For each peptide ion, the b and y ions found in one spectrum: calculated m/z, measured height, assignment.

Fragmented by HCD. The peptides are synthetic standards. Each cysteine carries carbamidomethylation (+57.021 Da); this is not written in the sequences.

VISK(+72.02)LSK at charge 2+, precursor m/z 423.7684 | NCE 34
147.113; 14 <y1>
213.160; 10 <b2>
234.145; 21 <y2>
300.192; 1 <b3>
317.692; 1 <y5²⁺>
347.229; 30 <y3>
374.234; 1 <y6²⁺>
547.345; 8 <y4>
634.377; 100 <y5>
747.461; 25 <y6>

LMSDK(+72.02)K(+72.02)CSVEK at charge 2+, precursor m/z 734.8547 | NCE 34
147.113; 70 <y1>
245.132; 100 <b2>
276.155; 60 <y2>
332.164; 26 <b3>
375.224; 21 <y3>
462.256; 79 <y4>
647.307; 12 <b5>

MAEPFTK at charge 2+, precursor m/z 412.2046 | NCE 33
147.113; 26 <y1>
203.085; 25 <b2>
246.644; 2 <y4²⁺>
248.160; 52 <y2>
332.127; 5 <b3>
395.229; 19 <y3>
492.282; 100 <y4>
621.324; 7 <y5>
692.361; 33 <y6>

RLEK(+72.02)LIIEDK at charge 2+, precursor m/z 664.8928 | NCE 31
147.113; 71 <y1>
262.140; 100 <y2>
356.721; 14 <b5²⁺>
391.182; 24 <y3>
413.263; 16 <b6²⁺>
504.266; 43 <y4>
534.327; 1 <b8²⁺>
599.351; 11 <b4>
617.350; 12 <y5>
712.435; 33 <b5>
730.435; 2 <y6>
825.519; 72 <b6>
930.551; 5 <y7>
938.603; 29 <b7>
1059.593; 2 <y8>
1067.646; 58 <b8>
1172.677; 3 <y9>
1182.673; 31 <b9>

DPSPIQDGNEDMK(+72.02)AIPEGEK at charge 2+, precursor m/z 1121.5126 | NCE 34
147.113; 4 <y1>
213.087; 4 <b2>
300.119; 6 <b3>
333.177; 14 <y3>
510.256; 5 <b5>
559.272; 100 <y5>
672.356; 13 <y6>
743.393; 11 <y7>
802.859; 5 <y14²⁺>
1604.711; 5 <y14>

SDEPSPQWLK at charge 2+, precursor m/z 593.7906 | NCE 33
147.113; 100 <y1>
203.066; 90 <b2>
260.197; 31 <y2>
332.109; 13 <b3>
336.197; 14 <y5²⁺>
428.240; 22 <y7²⁺>
446.276; 24 <y3>
574.335; 6 <y4>
671.388; 69 <y5>
758.420; 31 <y6>
855.472; 99 <y7>
927.384; 7 <b8>
984.515; 6 <y8>

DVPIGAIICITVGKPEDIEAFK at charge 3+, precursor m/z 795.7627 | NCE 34
147.113; 36 <y1>
183.113; 4 <y3²⁺>
215.103; 19 <b2>
294.181; 16 <y2>
312.155; 19 <b3>
365.218; 20 <y3>
494.261; 15 <y4>
607.345; 24 <y5>
723.896; 5 <y13²⁺>
803.911; 20 <y14²⁺>
860.453; 17 <y15²⁺>
916.995; 12 <y16²⁺>
948.467; 100 <y8>
952.514; 11 <y17²⁺>
981.024; 63 <y18²⁺>
1037.566; 19 <y19²⁺>
1076.562; 13 <y9>
1133.584; 75 <y10>
1232.652; 23 <y11>
1333.700; 53 <y12>
1446.784; 20 <y13>
1606.815; 22 <y14>
1719.899; 6 <y15>

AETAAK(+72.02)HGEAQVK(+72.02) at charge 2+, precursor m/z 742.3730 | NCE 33
110.071; 31 <Imm-H>
201.087; 41 <b2>
302.135; 24 <b3>
373.172; 13 <b4>
420.714; 13 <y7²⁺>
444.209; 9 <b5>
520.772; 30 <y8²⁺>
556.291; 47 <y9²⁺>
591.809; 24 <y10²⁺>
642.333; 17 <y11²⁺>
644.325; 12 <b6>
703.362; 41 <y6>
706.854; 73 <y12²⁺>
838.405; 45 <b8>
840.421; 94 <y7>
1040.537; 100 <y8>
1111.574; 92 <y9>
1166.544; 13 <b11>
1182.611; 24 <y10>
1265.612; 13 <b12>
1283.659; 12 <y11>

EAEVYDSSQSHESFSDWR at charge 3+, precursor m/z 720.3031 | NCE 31
175.119; 38 <y1>
201.087; 38 <b2>
330.130; 30 <b3>
355.666; 1 <y5²⁺>
361.198; 100 <y2>
429.198; 2 <b4>
532.233; 9 <y8²⁺>
563.257; 8 <y4>
575.749; 6 <y9²⁺>
592.261; 2 <b5>
639.779; 4 <y10²⁺>
683.295; 16 <y11²⁺>
710.326; 6 <y5>
726.811; 20 <y12²⁺>
784.324; 19 <y13²⁺>
794.320; 2 <b7>
797.358; 23 <y6>
842.342; 1 <b15²⁺>
865.856; 45 <y14²⁺>
881.352; 1 <b8>
915.390; 8 <y15²⁺>
926.400; 14 <y7>
979.911; 3 <y16²⁺>
1015.430; 3 <y17²⁺>
1063.459; 14 <y8>
1150.491; 12 <y9>
1278.550; 3 <y10>
1365.582; 1 <y11>
1452.614; 1 <y12>
1567.641; 1 <y13>

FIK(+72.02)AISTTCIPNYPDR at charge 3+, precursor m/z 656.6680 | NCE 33
175.119; 34 <y1>
261.160; 5 <b2>
290.146; 4 <y2>
381.182; 12 <y6²⁺>
387.199; 12 <y3>
461.276; 10 <b3>
532.313; 17 <b4>
550.262; 11 <y4>
645.397; 17 <b5>
664.305; 12 <y5>
732.429; 4 <b6>
761.358; 100 <y6>
874.442; 8 <y7>

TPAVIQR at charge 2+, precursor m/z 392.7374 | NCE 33
175.119; 100 <y1>
199.108; 7 <b2>
270.145; 57 <b3>
369.213; 24 <b4>
683.420; 15 <y6>